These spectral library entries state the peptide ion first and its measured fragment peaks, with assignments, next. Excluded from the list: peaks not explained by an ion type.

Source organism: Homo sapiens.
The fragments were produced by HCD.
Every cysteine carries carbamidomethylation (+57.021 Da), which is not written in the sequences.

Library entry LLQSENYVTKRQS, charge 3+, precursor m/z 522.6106
136.076|16 <Y immonium>
199.181|100 <a2>
227.175|19 <b2>
498.261|12 <y8++>
518.294|15 <y4>
606.302|11 <y10++>
619.341|50 <y5>
661.819|42 <y11-NH3++>
718.410|33 <y6>
881.473|14 <y7>
995.513|10 <y8>
ID confidence: 0.90

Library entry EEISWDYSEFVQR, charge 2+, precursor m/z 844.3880
120.081|49 <F immonium>
136.076|22 <Y immonium>
159.092|20 <W immonium>
173.129|10 <int IS-CO>
175.119|25 <y1>
201.124|10 <int IS>
231.098|21 <a2>
241.082|21 <b2-H2O>
259.091|67 <b2>
274.120|10 <int SW>
303.178|8 <y2>
372.182|10 <b3>
402.247|10 <y3>
441.198|21 <b4-H2O>
549.318|9 <y4>
765.381|40 <y6>
928.456|55 <y7>
1043.480|100 <y8>
1229.550|40 <y9>
1316.589|65 <y10>
ID confidence: 0.99